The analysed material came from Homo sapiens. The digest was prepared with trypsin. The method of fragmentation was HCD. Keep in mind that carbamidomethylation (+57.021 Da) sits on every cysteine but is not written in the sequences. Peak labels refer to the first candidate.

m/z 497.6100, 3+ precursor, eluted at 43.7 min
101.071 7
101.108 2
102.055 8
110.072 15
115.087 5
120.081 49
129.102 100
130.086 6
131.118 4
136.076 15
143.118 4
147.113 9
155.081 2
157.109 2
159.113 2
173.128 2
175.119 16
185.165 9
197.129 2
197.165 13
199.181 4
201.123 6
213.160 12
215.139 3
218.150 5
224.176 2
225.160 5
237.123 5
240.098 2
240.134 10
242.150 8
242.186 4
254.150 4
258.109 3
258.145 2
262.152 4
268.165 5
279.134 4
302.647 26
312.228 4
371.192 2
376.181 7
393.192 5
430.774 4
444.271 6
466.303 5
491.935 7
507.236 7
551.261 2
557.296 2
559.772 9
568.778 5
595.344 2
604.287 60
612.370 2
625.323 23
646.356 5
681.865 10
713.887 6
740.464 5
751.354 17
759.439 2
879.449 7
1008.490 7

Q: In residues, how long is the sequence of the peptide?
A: Residue count: 12.

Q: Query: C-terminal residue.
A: Arginine (R).

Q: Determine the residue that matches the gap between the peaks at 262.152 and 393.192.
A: The gap comes to 131.040. The residue that fits is methionine (M), residue mass 131.040.

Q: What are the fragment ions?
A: 101.071 -> imm Q; 101.108 -> a1; 102.055 -> imm E; 120.081 -> imm F; 157.109 -> y1-H2O; 175.119 -> y1; 224.176 -> b2-H2O; 225.160 -> b2-NH3; 240.098 -> QE-H2O internal; 240.134 -> EK-H2O internal; 242.150 -> LQ internal; 242.186 -> b2; 258.109 -> QE internal; 258.145 -> EK internal; 262.152 -> y2; 302.647 -> y5++; 371.192 -> LQE internal; 376.181 -> y6++; 393.192 -> y3; 444.271 -> b7++; 466.303 -> b4-NH3; 491.935 -> prec-NH3+++; 507.236 -> y4; 559.772 -> y9-H2O++; 568.778 -> y9++; 595.344 -> b5-NH3; 604.287 -> y5; 612.370 -> b5; 625.323 -> y10++; 681.865 -> y11++; 740.464 -> b6; 751.354 -> y6; 879.449 -> y7; 1008.490 -> y8

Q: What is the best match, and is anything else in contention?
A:
1. KLLQEKFPNMSR	near certain, 99%

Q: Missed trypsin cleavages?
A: It contains 2, located after K1 and K6.

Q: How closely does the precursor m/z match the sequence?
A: Calculated m/z: 497.6098; error: +0.4 ppm.

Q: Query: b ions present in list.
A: b2, b5, b6 and b7.

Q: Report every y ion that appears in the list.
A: y1, y2, y3, y4, y5, y6, y7, y8, y9, y10 and y11.